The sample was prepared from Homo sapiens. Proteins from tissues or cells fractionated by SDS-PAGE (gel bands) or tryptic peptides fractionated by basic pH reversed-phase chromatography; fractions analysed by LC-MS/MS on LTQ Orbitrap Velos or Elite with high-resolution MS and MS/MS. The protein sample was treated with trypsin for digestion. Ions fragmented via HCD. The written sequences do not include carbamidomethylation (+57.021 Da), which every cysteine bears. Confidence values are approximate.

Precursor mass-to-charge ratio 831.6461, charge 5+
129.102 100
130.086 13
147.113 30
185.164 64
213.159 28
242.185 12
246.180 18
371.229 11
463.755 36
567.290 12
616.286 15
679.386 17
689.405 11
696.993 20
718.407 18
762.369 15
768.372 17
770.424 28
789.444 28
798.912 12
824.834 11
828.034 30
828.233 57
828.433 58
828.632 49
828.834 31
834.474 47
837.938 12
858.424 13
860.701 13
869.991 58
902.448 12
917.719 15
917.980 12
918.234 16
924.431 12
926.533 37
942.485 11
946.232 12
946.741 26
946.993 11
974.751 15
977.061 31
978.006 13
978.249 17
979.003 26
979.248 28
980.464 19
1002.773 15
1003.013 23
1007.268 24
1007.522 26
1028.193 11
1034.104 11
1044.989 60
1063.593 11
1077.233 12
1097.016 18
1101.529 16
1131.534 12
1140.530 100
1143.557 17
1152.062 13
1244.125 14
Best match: KLEDECSELKRDIDDLELTLAKVEKEKHATENKVK, probability 0.90
Mods: only the fixed ones; Formula: C177H301N49O63S; Explained intensity: 56%; Cleavages seen: 15 of 34; Source protein: Myosin-7 (MYH7, P12883); Order taken from the database: K1-L2, D4-D15, V23-K27, T30-K33
Ions assigned:
129.102	y1-H2O
130.086	y1-NH3
147.113	y1
242.185	b2
246.180	y2
371.229	b3
463.755	y8++
616.286	b15+++
689.405	y18+++
696.993	b17+++
718.407	y6
768.372	b19+++
770.424	y13++
789.444	y7
828.034	p-H2O^5
828.233	p-NH3^5
828.433	p-NH3^5 13C
828.632	p-NH3^5 13C2
828.834	p-NH3^5 13C3
834.474	y14++
869.991	y15++
926.533	y16++
977.061	y17++
980.464	b16++
1044.989	b17++
1101.529	b18++
1152.062	b19++
1244.125	b21++